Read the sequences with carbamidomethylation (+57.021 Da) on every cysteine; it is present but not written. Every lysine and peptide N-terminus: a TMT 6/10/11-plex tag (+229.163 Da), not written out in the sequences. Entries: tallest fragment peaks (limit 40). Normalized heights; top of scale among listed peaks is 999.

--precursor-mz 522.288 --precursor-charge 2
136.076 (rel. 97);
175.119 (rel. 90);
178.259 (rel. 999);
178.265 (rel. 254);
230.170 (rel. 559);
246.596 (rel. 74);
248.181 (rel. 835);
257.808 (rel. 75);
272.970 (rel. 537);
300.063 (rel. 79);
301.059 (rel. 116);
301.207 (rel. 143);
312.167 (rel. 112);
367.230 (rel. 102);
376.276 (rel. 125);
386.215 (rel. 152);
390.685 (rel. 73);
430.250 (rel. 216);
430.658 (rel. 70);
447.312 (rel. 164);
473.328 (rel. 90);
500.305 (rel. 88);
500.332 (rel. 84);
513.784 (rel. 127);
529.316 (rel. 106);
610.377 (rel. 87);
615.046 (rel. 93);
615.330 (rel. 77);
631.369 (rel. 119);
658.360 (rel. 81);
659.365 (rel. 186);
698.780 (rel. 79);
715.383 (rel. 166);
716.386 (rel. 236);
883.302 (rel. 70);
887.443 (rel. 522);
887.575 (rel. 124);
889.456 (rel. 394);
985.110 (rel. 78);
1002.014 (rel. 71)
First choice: AEVEGPGR
ID confidence: 99%
Modifications: only the fixed ones
Formula: C41[13C]4H75N12[15N]O15
Theoretical neutral mass: 1042.5610 Da
Precursor neutral mass: 1042.561 Da
Residues the ladder does not order: P6-G7
Assignments: 230.17 (intact tag), 430.25 (b2+), 715.38 (b5+), 386.22 (y4+), 301.21 (b1+), 312.17 (y3-NH3+), 529.32 (b3+), 175.12 (y1+), 658.36 (b4+)

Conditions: The sample was prepared from Cricetulus griseus. RIPA lysis, DTT/iodoacetamide, SP3 cleanup, on-bead trypsin digestion, TMT10plex labelling, pooling, basic reversed-phase fractionation into 24 fractions; nanoLC C18 90 min gradient, Orbitrap Fusion Lumos, data-dependent top-15 HCD MS2. Sample conditions: tmt channels: CHO-K1-IgG cells, CHL-YN-IgG cells, lung tissue (triplicates); fraction: 23. Protein cleavage by trypsin. Acquisition: HCD on Orbitrap Fusion Lumos.